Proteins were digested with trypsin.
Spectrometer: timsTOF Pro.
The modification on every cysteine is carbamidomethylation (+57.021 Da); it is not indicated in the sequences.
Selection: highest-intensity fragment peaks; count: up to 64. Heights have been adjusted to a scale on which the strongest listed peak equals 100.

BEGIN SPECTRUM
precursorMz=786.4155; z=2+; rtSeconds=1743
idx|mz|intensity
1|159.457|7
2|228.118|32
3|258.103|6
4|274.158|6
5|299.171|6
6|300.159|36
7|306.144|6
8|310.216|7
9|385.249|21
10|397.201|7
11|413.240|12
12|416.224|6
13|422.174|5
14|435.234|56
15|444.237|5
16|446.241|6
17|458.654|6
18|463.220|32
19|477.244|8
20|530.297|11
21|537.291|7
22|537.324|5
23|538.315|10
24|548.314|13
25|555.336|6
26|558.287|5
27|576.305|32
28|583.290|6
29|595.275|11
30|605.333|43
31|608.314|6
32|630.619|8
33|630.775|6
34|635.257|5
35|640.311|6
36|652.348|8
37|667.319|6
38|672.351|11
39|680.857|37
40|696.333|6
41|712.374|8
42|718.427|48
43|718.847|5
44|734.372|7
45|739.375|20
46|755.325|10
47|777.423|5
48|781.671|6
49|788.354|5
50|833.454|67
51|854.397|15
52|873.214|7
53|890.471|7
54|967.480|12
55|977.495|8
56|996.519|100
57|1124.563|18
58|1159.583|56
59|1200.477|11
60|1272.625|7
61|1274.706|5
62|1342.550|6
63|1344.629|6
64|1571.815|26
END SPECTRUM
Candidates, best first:
- VEALYYDLGLPYR	0.99
PTMs: none
Molecular formula: C75H110N16O21
Mass error: +8.5 ppm
Cleavages seen: 9 of 12
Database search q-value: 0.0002
Peak labels: 996.519 (y8) | 833.454 (y7) | 435.234 (y3) | 1159.583 (y9) | 718.427 (y6) | 300.159 (b3) | 576.305 (b5) | 1571.815 (prec) | 385.249 (a4) | 739.375 (b6) | 854.397 (b7) | 548.314 (y4) | 413.240 (b4) | 967.480 (b8) | 672.351 (y11 2+) | 558.287 (b5-H2O)